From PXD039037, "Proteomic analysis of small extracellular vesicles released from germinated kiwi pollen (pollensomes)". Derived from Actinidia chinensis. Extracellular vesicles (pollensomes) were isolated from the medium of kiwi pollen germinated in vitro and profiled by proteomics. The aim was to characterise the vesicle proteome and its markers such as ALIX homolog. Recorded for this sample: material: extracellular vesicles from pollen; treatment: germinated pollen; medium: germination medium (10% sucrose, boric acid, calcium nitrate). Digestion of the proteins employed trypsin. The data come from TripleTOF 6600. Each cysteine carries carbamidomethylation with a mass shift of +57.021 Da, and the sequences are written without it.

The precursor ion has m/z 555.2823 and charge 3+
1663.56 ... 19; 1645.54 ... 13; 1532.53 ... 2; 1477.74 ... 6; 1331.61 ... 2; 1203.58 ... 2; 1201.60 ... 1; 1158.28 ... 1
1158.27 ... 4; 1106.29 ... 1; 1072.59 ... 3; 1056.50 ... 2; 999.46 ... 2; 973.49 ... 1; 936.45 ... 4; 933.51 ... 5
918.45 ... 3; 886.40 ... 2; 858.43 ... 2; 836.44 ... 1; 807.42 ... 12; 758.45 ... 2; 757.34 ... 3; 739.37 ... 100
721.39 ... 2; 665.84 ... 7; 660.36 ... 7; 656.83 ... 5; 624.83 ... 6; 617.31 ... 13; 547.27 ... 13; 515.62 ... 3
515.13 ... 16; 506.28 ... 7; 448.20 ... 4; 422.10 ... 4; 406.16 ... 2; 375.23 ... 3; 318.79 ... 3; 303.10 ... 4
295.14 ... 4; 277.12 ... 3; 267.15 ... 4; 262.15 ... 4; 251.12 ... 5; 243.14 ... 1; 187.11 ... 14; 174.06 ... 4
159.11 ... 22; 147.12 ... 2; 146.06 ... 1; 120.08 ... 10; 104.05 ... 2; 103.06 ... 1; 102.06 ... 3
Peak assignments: y1 147.12, y6 721.39, y9 1072.59, y11²⁺ 665.84, y12 1477.74, y12²⁺ 739.37, b2 187.11, y11-H2O²⁺ 656.83, a2 159.11, EL internal 243.14, imm E 102.06, imm F 120.08
Candidates:
#1 SVFEETLHELGFQK	fairly high, 90%
Modifications: none
Chemical formula: C76H114N18O24
Mass error: -0.2 ppm
Matched intensity: 47%